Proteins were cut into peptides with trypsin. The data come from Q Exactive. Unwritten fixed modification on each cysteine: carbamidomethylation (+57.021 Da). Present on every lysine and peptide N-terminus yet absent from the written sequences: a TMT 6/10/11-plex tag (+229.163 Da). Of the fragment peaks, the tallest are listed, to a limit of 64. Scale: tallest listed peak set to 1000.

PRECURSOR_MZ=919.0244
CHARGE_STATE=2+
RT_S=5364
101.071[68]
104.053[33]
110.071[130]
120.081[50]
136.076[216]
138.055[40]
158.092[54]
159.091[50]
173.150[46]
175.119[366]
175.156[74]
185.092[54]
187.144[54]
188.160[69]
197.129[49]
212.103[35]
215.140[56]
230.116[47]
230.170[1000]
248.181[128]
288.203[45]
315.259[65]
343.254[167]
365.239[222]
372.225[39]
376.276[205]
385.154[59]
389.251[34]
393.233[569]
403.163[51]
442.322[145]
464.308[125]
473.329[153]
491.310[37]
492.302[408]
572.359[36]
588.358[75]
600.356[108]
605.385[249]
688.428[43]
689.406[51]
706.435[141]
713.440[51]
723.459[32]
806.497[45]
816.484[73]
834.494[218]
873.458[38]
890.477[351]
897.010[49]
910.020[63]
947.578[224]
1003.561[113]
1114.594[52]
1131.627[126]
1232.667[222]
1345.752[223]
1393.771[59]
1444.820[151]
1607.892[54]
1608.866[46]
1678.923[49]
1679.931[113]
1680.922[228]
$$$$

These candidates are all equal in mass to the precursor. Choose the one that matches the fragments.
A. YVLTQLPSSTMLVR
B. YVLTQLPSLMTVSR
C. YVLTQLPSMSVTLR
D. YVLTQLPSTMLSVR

C, YVLTQLPSMSVTLR.

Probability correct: 99%
Matched peaks:
* 175.119 = y(1)
* 288.203 = y(2)
* 389.251 = y(3)
* 890.477 = y(8)
* 1003.561 = y(9)
* 1131.627 = y(10)
* 1232.667 = y(11)
* 1345.752 = y(12)
* 1444.820 = y(13)
* 393.233 = b(1)
* 492.302 = b(2)
* 605.385 = b(3)
* 706.435 = b(4)
* 834.494 = b(5)
* 947.578 = b(6)
* 158.092 = y(1)-NH3
* 372.225 = y(3)-NH3
* 873.458 = y(8)-NH3
* 1114.594 = y(10)-NH3
* 688.428 = b(4)-H2O
* 816.484 = b(5)-H2O
* 365.239 = a(1)
* 464.308 = a(2)
* 806.497 = a(5)
* 910.020 = precursor-H2O++
* 185.092 = int(PS)
* 187.144 = int(LT-CO)
* 197.129 = int(LT-H2O)
* 212.103 = int(TQ-H2O)
* 215.140 = int(LT)
* 230.116 = int(TQ)
* 403.163 = int(PSMS)
* 101.071 = immonium Q
* 104.053 = immonium M
* 136.076 = immonium Y
* 230.170 = tag ion